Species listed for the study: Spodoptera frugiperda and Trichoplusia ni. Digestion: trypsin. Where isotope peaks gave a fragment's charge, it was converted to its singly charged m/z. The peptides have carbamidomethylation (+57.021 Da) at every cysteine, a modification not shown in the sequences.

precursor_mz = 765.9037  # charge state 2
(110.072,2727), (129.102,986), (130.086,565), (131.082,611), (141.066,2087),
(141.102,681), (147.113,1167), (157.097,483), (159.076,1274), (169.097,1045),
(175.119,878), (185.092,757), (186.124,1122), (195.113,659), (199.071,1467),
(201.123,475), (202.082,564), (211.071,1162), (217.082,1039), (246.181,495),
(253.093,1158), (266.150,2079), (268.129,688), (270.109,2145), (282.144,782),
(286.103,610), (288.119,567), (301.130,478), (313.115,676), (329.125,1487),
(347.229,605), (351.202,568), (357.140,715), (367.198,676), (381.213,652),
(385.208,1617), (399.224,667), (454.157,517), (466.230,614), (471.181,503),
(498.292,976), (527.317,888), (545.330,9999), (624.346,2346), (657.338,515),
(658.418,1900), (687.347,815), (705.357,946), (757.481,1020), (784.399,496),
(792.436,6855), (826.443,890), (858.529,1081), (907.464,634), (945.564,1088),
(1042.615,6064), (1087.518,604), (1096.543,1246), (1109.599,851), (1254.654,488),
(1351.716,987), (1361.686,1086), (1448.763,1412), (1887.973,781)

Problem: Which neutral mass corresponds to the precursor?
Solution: 1529.793 Da, from (m/z − 1.00728) × 2.

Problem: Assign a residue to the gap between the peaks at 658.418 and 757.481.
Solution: A residue mass of 99.068, that of valine (V), matches the observed gap of 99.063.

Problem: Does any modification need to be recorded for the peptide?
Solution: No modifications to list.

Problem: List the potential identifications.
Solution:
1. ASESNPSTVIPTTVK: high, 99%

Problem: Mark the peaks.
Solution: 129.102 y1-H2O | 130.086 y1-NH3 | 131.082 a2 | 141.066 b2-H2O | 147.113 y1 | 159.076 b2 | 246.181 y2 | 270.109 b3-H2O | 288.119 b3 | 347.229 y3 | 357.140 b4-H2O | 385.208 PSTV internal | 399.224 PTTV internal | 471.181 b5-H2O | 498.292 PSTVI internal | 527.317 y5-H2O | 545.330 y5 | 658.418 y6 | 757.481 y7 | 858.529 y8 | 945.564 y9 | 1042.615 y10

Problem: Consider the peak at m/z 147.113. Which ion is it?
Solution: For m/z 147.113, the assignment is y1: the last residue (K), charge 1+.